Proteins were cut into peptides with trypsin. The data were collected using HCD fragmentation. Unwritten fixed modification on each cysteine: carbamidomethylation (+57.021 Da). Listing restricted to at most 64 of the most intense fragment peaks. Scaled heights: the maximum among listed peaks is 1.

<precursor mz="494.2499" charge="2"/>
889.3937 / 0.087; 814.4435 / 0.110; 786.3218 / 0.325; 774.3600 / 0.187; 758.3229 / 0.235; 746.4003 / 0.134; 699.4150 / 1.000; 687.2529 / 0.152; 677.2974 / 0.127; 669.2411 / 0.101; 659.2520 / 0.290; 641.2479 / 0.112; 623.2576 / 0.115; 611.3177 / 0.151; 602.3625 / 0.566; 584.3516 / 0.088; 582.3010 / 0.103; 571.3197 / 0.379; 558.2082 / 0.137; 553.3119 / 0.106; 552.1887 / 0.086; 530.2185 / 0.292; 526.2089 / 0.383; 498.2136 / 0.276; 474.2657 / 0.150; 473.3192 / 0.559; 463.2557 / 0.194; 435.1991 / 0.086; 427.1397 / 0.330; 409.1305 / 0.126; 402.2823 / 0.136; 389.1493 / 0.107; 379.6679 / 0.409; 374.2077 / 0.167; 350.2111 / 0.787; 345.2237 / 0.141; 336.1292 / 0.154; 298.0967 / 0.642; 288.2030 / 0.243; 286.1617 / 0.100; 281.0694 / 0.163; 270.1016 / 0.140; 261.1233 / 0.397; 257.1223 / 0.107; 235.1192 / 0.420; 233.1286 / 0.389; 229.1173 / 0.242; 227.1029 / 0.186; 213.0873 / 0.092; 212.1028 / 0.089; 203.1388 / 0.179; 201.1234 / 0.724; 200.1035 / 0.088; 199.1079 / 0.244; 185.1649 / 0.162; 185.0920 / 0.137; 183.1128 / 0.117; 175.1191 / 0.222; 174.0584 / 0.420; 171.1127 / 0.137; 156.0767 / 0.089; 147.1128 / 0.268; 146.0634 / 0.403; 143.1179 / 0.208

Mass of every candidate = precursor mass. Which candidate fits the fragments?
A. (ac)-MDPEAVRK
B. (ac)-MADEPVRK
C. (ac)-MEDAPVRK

Candidate A: (ac)-MDPEAVRK.

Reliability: 0.99
Labelled peaks:
- a1, 146.06
- y1, 147.11
- b1, 174.06
- y6 2+, 350.21
- y3, 402.28
- y4, 473.32
- internal PEAVR, 553.31
- y5-H2O, 584.35
- y5, 602.36
- y6, 699.42
- y7, 814.44